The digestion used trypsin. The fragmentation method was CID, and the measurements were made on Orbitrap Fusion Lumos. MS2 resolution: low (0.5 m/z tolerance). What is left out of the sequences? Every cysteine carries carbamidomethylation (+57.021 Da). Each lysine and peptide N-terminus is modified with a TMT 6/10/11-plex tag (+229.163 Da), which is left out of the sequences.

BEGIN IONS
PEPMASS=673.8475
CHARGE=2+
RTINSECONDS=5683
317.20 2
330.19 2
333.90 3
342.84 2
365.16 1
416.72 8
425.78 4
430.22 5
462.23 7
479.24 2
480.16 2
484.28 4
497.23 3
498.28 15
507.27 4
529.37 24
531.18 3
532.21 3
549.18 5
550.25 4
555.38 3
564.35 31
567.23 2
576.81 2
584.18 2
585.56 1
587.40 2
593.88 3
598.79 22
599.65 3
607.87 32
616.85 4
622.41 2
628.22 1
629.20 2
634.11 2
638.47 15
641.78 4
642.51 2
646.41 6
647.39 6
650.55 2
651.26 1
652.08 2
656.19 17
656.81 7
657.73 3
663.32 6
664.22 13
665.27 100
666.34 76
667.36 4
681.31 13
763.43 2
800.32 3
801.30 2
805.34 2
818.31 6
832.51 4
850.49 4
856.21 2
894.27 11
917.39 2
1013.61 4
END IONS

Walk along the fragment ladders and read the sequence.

Charge 2+ and m/z 673.8475 put the neutral mass of the precursor at 1345.680 Da.

For the y series, read from the C-terminus and start from water plus a proton (19.018):
y(n) 497.23: +478.21 = an unresolved gap
y(n) 584.18: +86.95 = S
y(n) 681.31: +97.13 = P
y(n) 818.31: +137.00 = H
Beyond the last y ion, up to the whole peptide (MH+): 528.38 = a gap, perhaps L/I + W, after taking off the terminal +229.16

The b-ion series, read from the N-terminus, with a start of 1.007 (one proton):
b1 317.20: +316.19 = S with the terminal +229.16
b2 430.22: +113.02 = L/I
b3 529.37: +99.15 = V
b5 763.43: +234.06 = a gap, perhaps A + Y, or F + S, or H + P, or M(+15.99) + S
b6 850.49: +87.06 = S
b7 1013.61: +163.12 = Y
What is left from the last b ion to MH+ less water: 315.07 = a gap, perhaps E + W

These singly charged ions give only part of the sequence: SLVHPSY[315.07]. Read L as L or I.

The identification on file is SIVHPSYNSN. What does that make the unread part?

The gap of 315.07 is NSN, calculated 315.118.
Its calculated mass is 1345.683 Da, and the precursor gives 1345.680.

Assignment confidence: near certain
Peak annotations:
ion	m/z
precursor-H2O^2	665.27
b(9)^2	607.87
b(8)^2	564.35
b(3)	529.37
b(9)-H2O^2	598.79
b(7)-H2O^2	498.28
a(4)	638.47
y(6)	681.31
y(6)-NH3	664.22
y(7)	818.31
y(6)-H2O	663.32
b(2)	430.22
b(6)-H2O	832.51
b(6)	850.49
b(7)	1013.61
y(4)	497.23
y(7)-H2O	800.32
y(4)-H2O	479.24
b(5)	763.43
b(1)	317.20
y(5)	584.18